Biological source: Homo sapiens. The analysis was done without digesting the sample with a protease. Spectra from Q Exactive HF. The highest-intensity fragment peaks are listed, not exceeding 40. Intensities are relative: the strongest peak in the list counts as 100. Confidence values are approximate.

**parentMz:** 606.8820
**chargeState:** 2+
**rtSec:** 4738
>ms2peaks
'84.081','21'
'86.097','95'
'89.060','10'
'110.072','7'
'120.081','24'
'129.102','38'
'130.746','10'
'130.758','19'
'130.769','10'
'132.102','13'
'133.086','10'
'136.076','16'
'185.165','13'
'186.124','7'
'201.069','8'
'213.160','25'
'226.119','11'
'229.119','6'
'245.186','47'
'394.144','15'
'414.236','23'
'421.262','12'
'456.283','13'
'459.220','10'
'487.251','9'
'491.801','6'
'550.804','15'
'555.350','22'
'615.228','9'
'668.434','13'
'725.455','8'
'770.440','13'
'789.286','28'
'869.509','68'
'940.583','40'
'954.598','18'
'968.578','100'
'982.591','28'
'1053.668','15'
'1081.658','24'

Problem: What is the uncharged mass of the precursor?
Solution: First m/z − 1.00728, then × 2: 1211.749 Da.

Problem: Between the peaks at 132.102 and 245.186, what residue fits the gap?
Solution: The separation is 113.084, consistent with leucine or isoleucine (L/I) at residue mass 113.084.

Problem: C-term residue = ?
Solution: Leucine or isoleucine (L/I)

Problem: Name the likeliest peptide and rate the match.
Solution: {"DKAVKDLVVLL": "confident"}

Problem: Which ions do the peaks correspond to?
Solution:
84.081,imm(K-NH3)
86.097,imm(L/I)
132.102,y1
185.165,int(LV-CO)
213.160,int(LV)
226.119,b2-H2O
229.119,int(DL)
245.186,y2
414.236,b4
456.283,int(VKDL)
770.440,b7
869.509,b8
940.583,a9
968.578,b9
1053.668,a10
1081.658,b10

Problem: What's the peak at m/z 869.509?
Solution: Ion: b8. m/z: 869.509. Corresponds to the first 8 residues (DKAVKDLV), charge 1+.

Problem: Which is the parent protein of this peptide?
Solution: Heat shock protein HSP 90-beta (HSP90AB1, P08238), residues 648 to 658 (other genes whose proteins hold it: 1).

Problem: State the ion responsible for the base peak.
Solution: The ion observed at m/z 968.578 is b9. It represents the first 9 residues (DKAVKDLVV), charge 1+.